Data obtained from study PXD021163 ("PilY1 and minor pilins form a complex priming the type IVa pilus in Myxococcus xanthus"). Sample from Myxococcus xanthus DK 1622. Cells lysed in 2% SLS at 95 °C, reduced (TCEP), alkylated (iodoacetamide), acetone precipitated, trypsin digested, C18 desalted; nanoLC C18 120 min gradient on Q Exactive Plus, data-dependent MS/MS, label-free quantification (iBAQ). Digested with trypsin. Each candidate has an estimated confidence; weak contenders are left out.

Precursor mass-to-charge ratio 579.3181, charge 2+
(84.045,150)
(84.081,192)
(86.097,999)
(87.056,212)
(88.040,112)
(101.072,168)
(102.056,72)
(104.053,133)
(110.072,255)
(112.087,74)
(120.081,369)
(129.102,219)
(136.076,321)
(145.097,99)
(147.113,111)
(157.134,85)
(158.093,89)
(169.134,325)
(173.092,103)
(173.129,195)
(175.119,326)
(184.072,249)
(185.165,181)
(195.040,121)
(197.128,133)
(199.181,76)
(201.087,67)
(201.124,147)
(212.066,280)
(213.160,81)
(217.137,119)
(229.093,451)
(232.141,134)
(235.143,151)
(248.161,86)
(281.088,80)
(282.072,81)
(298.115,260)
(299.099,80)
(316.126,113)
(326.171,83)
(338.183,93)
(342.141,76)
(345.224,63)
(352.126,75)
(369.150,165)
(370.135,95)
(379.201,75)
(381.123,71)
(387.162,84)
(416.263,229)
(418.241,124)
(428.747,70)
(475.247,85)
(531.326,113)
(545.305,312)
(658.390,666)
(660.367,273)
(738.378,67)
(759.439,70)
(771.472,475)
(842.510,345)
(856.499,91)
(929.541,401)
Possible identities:
  NNSAIIEALGR | 99%
Mass error: +1.4 ppm | Share of listed intensity explained: 53% | Bonds covered: 9 of 10 | Protein: Iron ABC transporter, periplasmic iron-binding protein (MXAN_0770, Q1DE87) | Location: 194-204
What each peak is: y1 = 175.119, y2 = 232.141, y3 = 345.224, y4 = 416.263, y5 = 545.305, y6 = 658.390, y7 = 771.472, y8 = 842.510, y9 = 929.541, b2 = 229.093, b3 = 316.126, b4 = 387.162, y1-NH3 = 158.093, b2-NH3 = 212.066, b3-H2O = 298.115, b3-NH3 = 299.099, b4-H2O = 369.150, b4-NH3 = 370.135, a1 = 87.056, int(EA-CO) = 173.092, int(EA) = 201.087, immonium E-H2O = 84.045, immonium L/I = 86.097, immonium E = 102.056, immonium R-NH3 = 112.087